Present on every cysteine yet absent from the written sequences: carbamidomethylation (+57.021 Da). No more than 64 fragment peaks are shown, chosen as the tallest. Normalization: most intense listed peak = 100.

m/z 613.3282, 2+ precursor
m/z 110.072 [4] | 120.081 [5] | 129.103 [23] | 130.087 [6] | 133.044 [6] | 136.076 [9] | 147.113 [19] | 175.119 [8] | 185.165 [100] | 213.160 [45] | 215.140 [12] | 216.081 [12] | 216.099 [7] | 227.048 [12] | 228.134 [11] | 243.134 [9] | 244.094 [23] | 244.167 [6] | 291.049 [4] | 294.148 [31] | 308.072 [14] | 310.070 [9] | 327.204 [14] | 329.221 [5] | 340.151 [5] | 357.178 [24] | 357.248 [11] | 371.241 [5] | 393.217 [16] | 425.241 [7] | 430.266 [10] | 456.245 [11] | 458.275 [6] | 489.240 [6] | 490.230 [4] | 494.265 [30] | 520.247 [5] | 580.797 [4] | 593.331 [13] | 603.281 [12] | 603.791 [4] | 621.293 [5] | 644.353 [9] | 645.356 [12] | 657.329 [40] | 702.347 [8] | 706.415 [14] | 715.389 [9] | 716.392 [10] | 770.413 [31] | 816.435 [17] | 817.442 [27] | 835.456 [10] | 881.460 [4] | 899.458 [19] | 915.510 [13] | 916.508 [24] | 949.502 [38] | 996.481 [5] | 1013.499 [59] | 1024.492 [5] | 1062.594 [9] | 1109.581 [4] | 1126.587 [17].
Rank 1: VLNELYTVM[+15.9949]K
Estimated probability: 99%
Other candidates: none close
PTMs: oxidation on M9
Calculated mass: 1224.6424 Da
Precursor mass error: -0.5 ppm
Source protein: SLIT-ROBO Rho GTPase-activating protein 1 (SRGAP1, Q7Z6B7)
Protein's organism: Homo sapiens
Neutral mass: 1224.642 Da
Residues the ladder does not order: none
Fragment annotation:
185.165: a2
1013.499: y8
213.160: b2
657.329: y5
949.502: y8-CH4SO
294.148: y2
770.413: y6
494.265: y4
357.178: LNE internal
244.094: NE internal
129.103: y1-H2O
899.458: y7
147.113: y1
1126.587: y9
393.217: y3
706.415: y6-CH4SO
327.204: b3
593.331: y5-CH4SO
215.140: EL-CO internal
456.245: b4
228.134: LN internal
835.456: y7-CH4SO
430.266: y4-CH4SO
136.076: imm Y
243.134: EL internal
216.099: NE-CO internal
130.087: y1-NH3
996.481: y8-NH3
329.221: y3-CH4SO
Another precursor seems to contribute: CM[+15.9949]VTAWSPVR (2+), giving y1 175.119, b2 308.072, y3 371.241, y4 458.275, y5 644.353, y6 715.389, y7 816.435, y8 915.510

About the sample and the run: The analysed material came from Homo sapiens. Proteins were proteolysed with trypsin. Fragmentation was carried out by HCD.